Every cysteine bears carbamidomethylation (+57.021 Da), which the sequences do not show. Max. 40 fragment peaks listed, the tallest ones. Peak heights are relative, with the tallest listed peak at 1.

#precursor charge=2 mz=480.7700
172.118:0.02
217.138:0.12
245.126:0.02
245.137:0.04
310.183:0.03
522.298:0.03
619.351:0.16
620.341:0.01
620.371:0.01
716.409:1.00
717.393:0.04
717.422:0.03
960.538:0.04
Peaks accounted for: 716.409: y6+ | 619.351: y5+ | 217.138: a2+ | 960.538: precursor+ | 310.183: y5++ | 522.298: y4+
Sequence: MLPPTVFR, strong
Modifications: none
Elemental formula: C45H73N11O10S
Theoretical neutral mass: 959.5263 Da
Precursor mass error: -0.8 ppm
Matched intensity: 89%
Cleavages seen: 3 of 7
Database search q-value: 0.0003
From protein: Otoferlin (D915_003628, A0A4E0S279)
Location: 203-210
Organism: Fasciola hepatica

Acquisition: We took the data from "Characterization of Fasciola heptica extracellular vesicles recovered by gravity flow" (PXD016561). The sample was sourced from Fasciola hepatica. The study characterises the protein cargo of extracellular vesicles released in vitro by adult Fasciola hepatica and isolated by a gravity flow dialysis method, comparing it with vesicles from differential centrifugation, and tests their immunomodulatory effects on murine dendritic cells. The deposited data are a shotgun proteomics identification of the gravity-flow vesicles. Sample conditions: material: extracellular vesicles from excretory-secretory products; time: adult stage, 5 h culture; extract: gravity flow dialysis isolation. The enzyme used for digestion was trypsin.